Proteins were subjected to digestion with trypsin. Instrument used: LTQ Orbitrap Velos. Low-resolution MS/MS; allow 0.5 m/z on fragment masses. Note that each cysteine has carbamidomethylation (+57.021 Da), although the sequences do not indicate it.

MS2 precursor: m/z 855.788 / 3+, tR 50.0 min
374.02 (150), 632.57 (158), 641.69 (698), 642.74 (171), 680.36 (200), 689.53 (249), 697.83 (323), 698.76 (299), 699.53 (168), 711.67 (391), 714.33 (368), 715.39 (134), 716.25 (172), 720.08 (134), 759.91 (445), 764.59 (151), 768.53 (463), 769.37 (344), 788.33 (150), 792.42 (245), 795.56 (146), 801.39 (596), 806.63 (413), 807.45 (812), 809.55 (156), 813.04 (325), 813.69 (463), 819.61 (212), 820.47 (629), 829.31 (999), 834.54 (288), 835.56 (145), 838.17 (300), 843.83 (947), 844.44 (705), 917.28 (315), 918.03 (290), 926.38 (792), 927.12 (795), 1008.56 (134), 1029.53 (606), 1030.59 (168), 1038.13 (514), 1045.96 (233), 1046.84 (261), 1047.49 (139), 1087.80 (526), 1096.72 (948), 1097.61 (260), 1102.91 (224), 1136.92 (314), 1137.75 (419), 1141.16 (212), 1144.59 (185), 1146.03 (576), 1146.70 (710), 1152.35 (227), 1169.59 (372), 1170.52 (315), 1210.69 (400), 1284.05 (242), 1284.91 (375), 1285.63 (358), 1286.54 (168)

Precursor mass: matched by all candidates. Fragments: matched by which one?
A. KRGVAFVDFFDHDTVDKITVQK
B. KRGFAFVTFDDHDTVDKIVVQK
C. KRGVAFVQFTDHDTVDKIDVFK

B - KRGFAFVTFDDHDTVDKIVVQK. Matched ions (b and y): 11 for A, 19 for B and 4 for C.

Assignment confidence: 99%
Fragment matches: y3 at 374.02, y6 at 714.33, y7 at 829.31, y9 at 1029.53, y10 at 1144.59, y11++ at 641.69, y20++ at 1141.16, b10 at 1169.59, b12++ at 711.67, b14++ at 819.61, b16++ at 926.38, b18++ at 1046.84, b19++ at 1096.72, b20++ at 1146.03, b20+++ at 764.59, b7-H2O at 788.33, y6 isotope at 715.39, y9 isotope at 1030.59, b10 isotope at 1170.52